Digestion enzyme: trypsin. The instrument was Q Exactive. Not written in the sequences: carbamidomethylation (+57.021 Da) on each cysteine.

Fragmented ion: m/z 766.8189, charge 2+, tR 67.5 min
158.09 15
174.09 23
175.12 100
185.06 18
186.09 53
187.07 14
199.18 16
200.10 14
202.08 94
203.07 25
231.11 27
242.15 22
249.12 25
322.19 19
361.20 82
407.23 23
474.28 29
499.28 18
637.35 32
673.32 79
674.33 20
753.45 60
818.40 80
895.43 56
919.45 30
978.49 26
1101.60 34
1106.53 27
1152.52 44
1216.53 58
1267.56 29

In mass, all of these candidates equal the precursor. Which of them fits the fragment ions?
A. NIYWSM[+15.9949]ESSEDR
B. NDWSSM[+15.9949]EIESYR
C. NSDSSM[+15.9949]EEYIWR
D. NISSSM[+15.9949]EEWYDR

(C)
The number of matched b and y ions is 1 for A, 1 for B, 7 for C and 1 for D.

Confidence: 99%
Interpreted peaks: 158.09 -> y1-NH3, 174.09 -> a2, 175.12 -> y1, 185.06 -> b2-NH3, 202.08 -> b2, 203.07 -> SD internal, 361.20 -> y2, 474.28 -> y3, 637.35 -> y4, 895.43 -> y6, 1216.53 -> y9, 1267.56 -> y10-CH4SO